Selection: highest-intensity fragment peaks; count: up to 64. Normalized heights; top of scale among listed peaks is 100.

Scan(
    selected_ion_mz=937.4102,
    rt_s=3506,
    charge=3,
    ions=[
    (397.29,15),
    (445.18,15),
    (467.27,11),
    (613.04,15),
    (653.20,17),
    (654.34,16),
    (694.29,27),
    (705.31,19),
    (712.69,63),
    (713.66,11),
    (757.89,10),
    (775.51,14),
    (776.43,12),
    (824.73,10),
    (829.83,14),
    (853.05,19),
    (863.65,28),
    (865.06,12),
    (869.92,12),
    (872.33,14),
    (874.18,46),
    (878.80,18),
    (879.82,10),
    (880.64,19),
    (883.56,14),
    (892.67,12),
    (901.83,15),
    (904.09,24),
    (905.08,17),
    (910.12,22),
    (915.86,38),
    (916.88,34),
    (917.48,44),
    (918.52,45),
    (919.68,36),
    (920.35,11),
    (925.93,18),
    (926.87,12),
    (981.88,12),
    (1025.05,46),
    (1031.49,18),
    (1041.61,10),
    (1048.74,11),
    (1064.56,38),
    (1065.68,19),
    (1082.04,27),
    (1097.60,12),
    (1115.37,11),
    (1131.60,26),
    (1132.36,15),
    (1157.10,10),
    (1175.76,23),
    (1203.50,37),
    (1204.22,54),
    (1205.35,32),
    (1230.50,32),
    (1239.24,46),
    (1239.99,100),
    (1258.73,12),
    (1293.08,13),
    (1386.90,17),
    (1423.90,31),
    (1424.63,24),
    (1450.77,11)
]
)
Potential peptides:
  M(+15.99)GQAGSTISNSHAQPFDFPDDNQNSK at M+1	likely
  M(+15.99)GQAGSTISN(+0.98)SHAQPFDFPDDNQNSK	long shot
  M(+15.99)GQAGSTISNSHAQ(+0.98)PFDFPDDNQNSK	long shot
Neutral mass: 2809.209 Da (M+1 peak)
What each peak is under the best match: b14^2 = 694.29, y6 = 705.31, y12^2 = 712.69, y15^2 = 880.64, y8 = 917.48, y9 = 1064.56, y9 13C = 1065.68, y20^2 = 1131.60, y22^2 = 1203.50, y23^2 = 1239.24, b13 = 1258.73, y12 = 1423.90

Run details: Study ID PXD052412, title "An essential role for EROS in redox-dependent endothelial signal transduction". The sample was prepared from Homo sapiens. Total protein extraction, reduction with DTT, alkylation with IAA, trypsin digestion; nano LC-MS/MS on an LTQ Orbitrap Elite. Sample details: strain: HUVEC; material: cells. Proteins were cut into peptides with trypsin. Instrument: LTQ Orbitrap Elite (fragmentation by CID). Fragment tolerance: 0.5 m/z.